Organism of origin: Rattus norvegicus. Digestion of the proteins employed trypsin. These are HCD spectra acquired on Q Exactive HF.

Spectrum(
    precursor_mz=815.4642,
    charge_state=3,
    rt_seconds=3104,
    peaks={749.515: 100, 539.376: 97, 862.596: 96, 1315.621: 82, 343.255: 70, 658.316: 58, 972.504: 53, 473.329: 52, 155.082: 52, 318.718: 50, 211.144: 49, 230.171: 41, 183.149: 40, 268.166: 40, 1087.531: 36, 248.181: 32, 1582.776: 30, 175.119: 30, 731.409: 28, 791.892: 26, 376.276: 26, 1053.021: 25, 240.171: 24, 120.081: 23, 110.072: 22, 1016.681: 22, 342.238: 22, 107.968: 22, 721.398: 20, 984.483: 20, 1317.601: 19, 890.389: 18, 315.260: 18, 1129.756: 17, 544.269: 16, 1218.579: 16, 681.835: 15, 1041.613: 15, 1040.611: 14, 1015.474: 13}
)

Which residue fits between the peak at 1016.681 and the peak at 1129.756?
Difference 113.075, in line with leucine or isoleucine (L/I) (residue mass 113.084).

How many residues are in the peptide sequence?
It contains 20 residues.

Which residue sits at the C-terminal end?
R = arginine.

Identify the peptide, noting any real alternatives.
(tmt)-IPVPILPGLPMN(deam)NHGNYIVR - confident

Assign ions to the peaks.
  749.515 b5
  539.376 b3
  862.596 b6
  1315.621 y11
  343.255 b1
  658.316 y11²⁺
  972.504 y8
  155.082 internal PG
  211.144 internal PI
  230.171 cleaved tag
  183.149 internal PI-CO
  268.166 internal LPG
  1087.531 y9
  1582.776 y14
  175.119 y1
  791.892 y14²⁺
  110.072 immonium H
  1016.681 b8
  721.398 y6
  315.260 a1
  1129.756 b9
  544.269 y9²⁺
  1218.579 y10

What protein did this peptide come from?
Electron transfer flavoprotein-ubiquinone oxidoreductase, mitochondrial (Etfdh, Q6UPE1), residues 155 to 174.

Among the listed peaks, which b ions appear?
b1, b3, b5, b6, b8 and b9.

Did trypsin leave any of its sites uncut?
No missed sites.

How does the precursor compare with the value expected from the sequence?
The m/z calculates to 815.4610, so the error is +3.9 ppm.